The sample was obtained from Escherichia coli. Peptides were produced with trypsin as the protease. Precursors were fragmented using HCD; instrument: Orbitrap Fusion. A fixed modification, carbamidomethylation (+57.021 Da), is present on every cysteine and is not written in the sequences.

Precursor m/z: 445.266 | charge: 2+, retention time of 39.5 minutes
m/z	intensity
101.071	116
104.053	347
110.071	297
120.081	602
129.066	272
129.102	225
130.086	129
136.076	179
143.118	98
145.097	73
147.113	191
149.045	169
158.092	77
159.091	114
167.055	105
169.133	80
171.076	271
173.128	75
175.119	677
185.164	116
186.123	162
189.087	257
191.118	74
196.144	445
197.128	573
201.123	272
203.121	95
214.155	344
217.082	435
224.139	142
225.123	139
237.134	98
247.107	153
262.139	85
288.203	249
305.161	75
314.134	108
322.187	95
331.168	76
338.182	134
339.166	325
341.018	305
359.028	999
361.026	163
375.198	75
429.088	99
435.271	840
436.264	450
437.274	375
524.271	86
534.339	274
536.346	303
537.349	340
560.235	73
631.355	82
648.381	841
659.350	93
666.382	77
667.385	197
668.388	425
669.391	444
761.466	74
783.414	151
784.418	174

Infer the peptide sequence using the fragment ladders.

Charge 2+ and m/z 445.266 put the neutral mass of the precursor at 888.517 Da.

y ladder (C-terminus first), start = water + proton (19.018):
y1 175.119: +156.101 = R
y2 288.203: +113.084 = L/I
y3 435.271: +147.068 = F
y4 534.339: +99.068 = V
y5 648.381: +114.042 = N
y6 761.466: +113.085 = L/I
Subtracting the last y ion from MH+: 128.06 = Q

The peptide assignment is QINVFLR, for which the calculated mass is 888.518 Da. The masses do not tell L from I, so that choice is not read from the ladders.

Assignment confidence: 99%
Assignments: 648.381 = y5, 435.271 = y3, 175.119 = y1, 120.081 = immonium F, 436.264 = p-H2O^2+, 214.155 = a2, 339.166 = b3-NH3, 534.339 = y4, 288.203 = y2, 224.139 = b2-H2O, 225.123 = b2-NH3, 338.182 = b3-H2O, 101.071 = a1, 631.355 = y5-NH3, 158.092 = y1-NH3, 761.466 = y6